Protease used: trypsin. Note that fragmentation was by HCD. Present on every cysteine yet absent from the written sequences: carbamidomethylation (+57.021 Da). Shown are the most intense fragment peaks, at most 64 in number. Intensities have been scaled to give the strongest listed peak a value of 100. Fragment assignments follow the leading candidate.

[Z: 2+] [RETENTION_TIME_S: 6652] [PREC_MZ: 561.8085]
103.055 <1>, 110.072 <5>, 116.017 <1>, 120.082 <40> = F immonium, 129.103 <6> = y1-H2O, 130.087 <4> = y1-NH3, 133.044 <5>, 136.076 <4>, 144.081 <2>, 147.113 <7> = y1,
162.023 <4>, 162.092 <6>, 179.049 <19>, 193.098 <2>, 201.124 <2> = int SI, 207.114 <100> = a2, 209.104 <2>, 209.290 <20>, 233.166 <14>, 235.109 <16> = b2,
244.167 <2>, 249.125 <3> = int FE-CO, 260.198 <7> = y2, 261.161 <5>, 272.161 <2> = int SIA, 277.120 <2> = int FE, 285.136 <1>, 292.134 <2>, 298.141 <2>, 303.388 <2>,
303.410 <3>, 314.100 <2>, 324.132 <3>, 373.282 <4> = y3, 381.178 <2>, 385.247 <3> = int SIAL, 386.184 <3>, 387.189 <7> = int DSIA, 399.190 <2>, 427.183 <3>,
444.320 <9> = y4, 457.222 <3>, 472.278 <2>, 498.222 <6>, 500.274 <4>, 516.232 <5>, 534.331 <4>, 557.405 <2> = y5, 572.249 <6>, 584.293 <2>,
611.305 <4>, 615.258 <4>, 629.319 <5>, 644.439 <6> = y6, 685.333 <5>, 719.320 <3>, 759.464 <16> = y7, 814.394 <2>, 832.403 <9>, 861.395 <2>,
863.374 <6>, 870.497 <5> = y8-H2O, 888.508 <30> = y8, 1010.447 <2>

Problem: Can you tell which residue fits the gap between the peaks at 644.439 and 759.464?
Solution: The spacing comes out at 115.025. That corresponds to aspartate (D), residue mass 115.027.

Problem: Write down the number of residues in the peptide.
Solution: 10 residues long.

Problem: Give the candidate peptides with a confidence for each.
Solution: SFEDSIALIK
Probability: 99%
Runners-up: -

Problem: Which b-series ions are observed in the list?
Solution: b2.

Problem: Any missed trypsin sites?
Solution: The peptide contains none.

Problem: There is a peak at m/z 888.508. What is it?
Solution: Assignment for m/z 888.508: y8, i.e. the last 8 residues (EDSIALIK), charge 1+.

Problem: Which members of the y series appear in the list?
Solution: y1, y2, y3, y4, y5, y6, y7 and y8.